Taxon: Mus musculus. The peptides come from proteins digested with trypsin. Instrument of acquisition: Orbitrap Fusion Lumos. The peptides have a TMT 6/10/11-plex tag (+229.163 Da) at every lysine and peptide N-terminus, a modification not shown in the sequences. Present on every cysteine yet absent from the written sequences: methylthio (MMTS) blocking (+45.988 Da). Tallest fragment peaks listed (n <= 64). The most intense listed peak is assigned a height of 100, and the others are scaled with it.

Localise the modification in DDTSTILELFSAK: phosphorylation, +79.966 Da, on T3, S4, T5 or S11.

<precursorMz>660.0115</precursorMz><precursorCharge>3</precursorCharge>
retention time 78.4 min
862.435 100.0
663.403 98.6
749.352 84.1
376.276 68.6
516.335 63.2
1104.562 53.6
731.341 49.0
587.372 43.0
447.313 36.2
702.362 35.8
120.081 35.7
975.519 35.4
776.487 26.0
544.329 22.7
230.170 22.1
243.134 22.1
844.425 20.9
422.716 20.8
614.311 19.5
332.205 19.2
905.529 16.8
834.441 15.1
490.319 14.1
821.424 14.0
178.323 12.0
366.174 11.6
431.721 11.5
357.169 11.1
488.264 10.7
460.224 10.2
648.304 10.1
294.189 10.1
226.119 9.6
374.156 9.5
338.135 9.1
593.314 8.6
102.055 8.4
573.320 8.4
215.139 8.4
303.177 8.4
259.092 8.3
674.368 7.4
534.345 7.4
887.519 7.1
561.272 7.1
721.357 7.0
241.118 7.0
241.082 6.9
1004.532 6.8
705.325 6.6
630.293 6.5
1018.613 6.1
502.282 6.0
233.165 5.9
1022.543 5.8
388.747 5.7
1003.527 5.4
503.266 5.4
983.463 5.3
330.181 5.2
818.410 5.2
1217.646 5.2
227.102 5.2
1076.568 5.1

Position of the modification: S11. Written out: DDTSTILELFS[+79.9663]AK. Localization to S11 is in line with b5+ at 749.352, b6+ at 862.435 and b8+ at 1104.562; localization to T5 is not. With the modification on S11 there is a fit to b5+ at 749.352, b6+ at 862.435 and b8+ at 1104.562; with it on S4 there is not. b5+ at 749.352, b6+ at 862.435 and b8+ at 1104.562: consistent with S11, not with T3.

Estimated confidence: 99%
Fragment ions: 102.055 (imm. E); 120.081 (imm. F); 215.139 (TI internal); 230.170 (whole tag); 243.134 (LE internal); 332.205 (y4-H3PO4++); 376.276 (y1+); 388.747 (y5-H3PO4++); 447.313 (y2+); 460.224 (b2+); 516.335 (y3-H3PO4+); 561.272 (b3+); 614.311 (y3+); 630.293 (b4-H2O+); 648.304 (b4+); 663.403 (y4-H3PO4+); 721.357 (a5+); 731.341 (b5-H2O+); 749.352 (b5+); 776.487 (y5-H3PO4+); 834.441 (a6+); 844.425 (b6-H2O+); 862.435 (b6+); 905.529 (y6-H3PO4+); 975.519 (b7+); 1018.613 (y7-H3PO4+); 1076.568 (a8+); 1104.562 (b8+); 1217.646 (b9+)